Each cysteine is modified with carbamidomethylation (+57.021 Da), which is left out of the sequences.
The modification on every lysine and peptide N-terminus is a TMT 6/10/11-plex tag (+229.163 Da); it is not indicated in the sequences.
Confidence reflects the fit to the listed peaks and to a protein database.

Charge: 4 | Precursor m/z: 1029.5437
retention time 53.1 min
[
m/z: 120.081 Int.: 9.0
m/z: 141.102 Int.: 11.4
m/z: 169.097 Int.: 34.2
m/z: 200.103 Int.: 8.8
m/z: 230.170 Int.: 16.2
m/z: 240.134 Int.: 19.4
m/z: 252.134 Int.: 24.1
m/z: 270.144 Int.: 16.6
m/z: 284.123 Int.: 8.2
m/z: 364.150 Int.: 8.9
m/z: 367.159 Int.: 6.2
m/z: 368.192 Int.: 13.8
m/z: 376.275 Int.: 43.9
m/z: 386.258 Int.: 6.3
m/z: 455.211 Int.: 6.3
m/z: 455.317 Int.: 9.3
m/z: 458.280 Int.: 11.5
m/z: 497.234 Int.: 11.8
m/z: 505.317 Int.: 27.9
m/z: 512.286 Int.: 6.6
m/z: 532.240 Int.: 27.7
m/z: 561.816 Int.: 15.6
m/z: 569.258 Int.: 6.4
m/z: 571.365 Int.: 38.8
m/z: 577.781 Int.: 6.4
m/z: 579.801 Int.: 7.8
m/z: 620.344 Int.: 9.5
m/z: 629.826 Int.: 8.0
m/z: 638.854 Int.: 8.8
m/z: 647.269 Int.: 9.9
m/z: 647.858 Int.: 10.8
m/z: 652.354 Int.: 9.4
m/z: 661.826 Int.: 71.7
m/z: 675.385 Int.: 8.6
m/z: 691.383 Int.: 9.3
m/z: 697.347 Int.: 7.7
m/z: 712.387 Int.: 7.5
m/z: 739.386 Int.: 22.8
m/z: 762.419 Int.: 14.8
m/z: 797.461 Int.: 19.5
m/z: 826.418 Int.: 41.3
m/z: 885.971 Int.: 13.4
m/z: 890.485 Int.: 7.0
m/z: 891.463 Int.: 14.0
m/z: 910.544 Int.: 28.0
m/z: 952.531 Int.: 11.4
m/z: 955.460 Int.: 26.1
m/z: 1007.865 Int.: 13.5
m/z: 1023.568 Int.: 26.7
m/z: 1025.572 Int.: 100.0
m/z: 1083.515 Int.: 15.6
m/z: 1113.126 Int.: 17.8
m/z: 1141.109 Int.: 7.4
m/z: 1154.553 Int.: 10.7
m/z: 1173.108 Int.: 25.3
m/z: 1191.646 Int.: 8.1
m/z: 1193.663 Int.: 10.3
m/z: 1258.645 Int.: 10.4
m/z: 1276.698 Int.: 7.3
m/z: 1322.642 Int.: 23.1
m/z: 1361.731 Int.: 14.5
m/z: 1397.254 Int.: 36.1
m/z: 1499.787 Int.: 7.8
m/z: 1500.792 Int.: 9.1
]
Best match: VELPEIDPATFDLTPKPAAEEAPAAQESSM(ox)EK
Match probability: 99%
Error: +4.4 ppm
Share of listed intensity explained: 82%
Backbone bonds with an ion: 18 of 31
Source protein: OmpH family outer membrane protein (E8L03_09855, A0ABX6NF63)
Position in protein: 216-247
Residues the ladder does not order: V1-E2, P4-E5, P8-A9, T10-T14, P15-K16, P17-E21, P23-A24
Labelled peaks:
120.081: immonium F
141.102: internal-PA-CO
169.097: internal-PA
200.103: internal-AQ
230.170: intact tag
240.134: internal-PAA
252.134: internal-PAT-H2O
270.144: internal-PAT
284.123: internal-DPA
364.150: internal-TFD
368.192: internal-PAAQ
376.275: y1
455.211: internal-PEID
455.317: internal-PK
458.280: b2
497.234: internal-PAAQE
505.317: y2
532.240: internal-PATFD
569.258: internal-PAAEEA
571.365: b3
577.781: y8²⁺
629.826: y10-CH4SO²⁺
652.354: y3
661.826: y10²⁺
675.385: y4-CH4SO
697.347: y11²⁺
739.386: y4
762.419: y5-CH4SO
797.461: b5
826.418: y5
891.463: y6-CH4SO
910.544: b6
955.460: y6
1025.572: b7
1083.515: y7
1113.126: b16²⁺
1141.109: y18-CH4SO²⁺
1154.553: y8
1173.108: y18²⁺
1193.663: b9
1258.645: y10-CH4SO
1276.698: b10-H2O
1322.642: y10
1361.731: b21²⁺
1397.254: b22²⁺

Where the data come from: The material is from Oceanidesulfovibrio marinus. Conditions of this sample: run type: fraction series; strain: CS1; material: cells. Enzymatic digestion was performed using trypsin. Which instrument and fragmentation? Q Exactive Plus and HCD.